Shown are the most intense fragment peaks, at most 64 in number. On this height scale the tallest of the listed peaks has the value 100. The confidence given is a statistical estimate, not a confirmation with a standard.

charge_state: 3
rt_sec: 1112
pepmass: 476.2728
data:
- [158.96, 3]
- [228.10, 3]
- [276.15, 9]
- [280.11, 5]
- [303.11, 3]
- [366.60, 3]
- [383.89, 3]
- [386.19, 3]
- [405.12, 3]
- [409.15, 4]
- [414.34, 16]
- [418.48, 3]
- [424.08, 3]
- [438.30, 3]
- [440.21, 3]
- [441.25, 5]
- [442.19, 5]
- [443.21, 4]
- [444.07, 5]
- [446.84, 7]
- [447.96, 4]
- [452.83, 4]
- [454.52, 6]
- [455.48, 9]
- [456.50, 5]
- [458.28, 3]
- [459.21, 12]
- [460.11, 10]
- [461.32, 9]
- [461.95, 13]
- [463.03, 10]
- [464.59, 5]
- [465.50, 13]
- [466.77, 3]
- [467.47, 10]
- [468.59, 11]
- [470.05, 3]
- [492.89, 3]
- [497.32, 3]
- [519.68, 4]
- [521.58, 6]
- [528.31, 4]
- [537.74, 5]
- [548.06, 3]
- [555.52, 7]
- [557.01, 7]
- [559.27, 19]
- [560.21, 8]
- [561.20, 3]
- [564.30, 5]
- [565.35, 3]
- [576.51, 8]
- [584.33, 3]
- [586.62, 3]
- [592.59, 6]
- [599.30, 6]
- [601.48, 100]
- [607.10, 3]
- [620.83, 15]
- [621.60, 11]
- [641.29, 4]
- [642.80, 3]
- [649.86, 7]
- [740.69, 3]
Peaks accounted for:
276.15: y2
405.12: y3
559.27: y5
620.83: y11^2
414.34: y11^3
641.29: b6
560.21: y5 iso1
Hits:
* SVK[Carbamidomethyl]APTVKPGETR 35%
* [Carbamidomethyl]-SVKAPTVKPGETR 30%
* SVKAPTVK[Carbamidomethyl]PGETR 5%
* other 30%
The site of the modification is ambiguous.
Precursor neutral mass: 1425.797 Da

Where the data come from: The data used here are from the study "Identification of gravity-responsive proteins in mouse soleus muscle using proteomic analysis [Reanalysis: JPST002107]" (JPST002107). Sample organism: Mus musculus. The digesting enzyme was trypsin. How were the spectra acquired? On LTQ Orbitrap Elite, using CID. Fragment masses are of low resolution, good to about 0.5 m/z.